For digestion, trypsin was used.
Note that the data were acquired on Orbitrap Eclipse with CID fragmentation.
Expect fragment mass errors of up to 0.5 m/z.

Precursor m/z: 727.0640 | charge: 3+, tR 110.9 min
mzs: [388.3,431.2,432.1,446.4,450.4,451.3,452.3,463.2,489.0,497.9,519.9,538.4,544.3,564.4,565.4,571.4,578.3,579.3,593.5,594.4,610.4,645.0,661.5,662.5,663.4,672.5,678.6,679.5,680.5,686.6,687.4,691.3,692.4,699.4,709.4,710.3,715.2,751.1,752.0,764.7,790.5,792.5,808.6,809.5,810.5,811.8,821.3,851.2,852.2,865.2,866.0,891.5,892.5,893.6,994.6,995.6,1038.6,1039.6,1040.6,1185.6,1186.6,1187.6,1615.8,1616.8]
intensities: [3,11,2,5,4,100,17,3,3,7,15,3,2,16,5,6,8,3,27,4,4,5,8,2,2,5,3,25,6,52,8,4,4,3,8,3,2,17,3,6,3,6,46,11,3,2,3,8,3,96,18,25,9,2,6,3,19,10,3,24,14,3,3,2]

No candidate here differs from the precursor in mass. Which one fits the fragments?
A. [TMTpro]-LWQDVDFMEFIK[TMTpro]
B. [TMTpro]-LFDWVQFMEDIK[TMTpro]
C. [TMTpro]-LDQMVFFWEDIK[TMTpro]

Choice C ([TMTpro]-LDQMVFFWEDIK[TMTpro]). Count of matched b and y ions: 3 for A, 9 for B and 14 for C.

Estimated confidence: 0.99
Labelled peaks: 451.3 = y1; 452.3 = y1 isotope; 497.9 = y5^2; 519.9 = b6^2; 564.4 = y2; 565.4 = y2 isotope; 571.4 = y6^2; 593.5 = b7^2; 645.0 = y7^2; 679.5 = y3; 680.5 = y3 isotope; 686.6 = b8^2; 751.1 = b9^2 or y9-H2O^2; 790.5 = y4-H2O; 792.5 = b4; 808.6 = y4 or b10^2; 865.2 = b11^2; 891.5 = b5; 892.5 = b5 isotope; 994.6 = y5; 995.6 = y5 isotope; 1038.6 = b6; 1039.6 = b6 isotope; 1185.6 = b7; 1186.6 = b7 isotope; 1615.8 = b10; 1616.8 = b10 isotope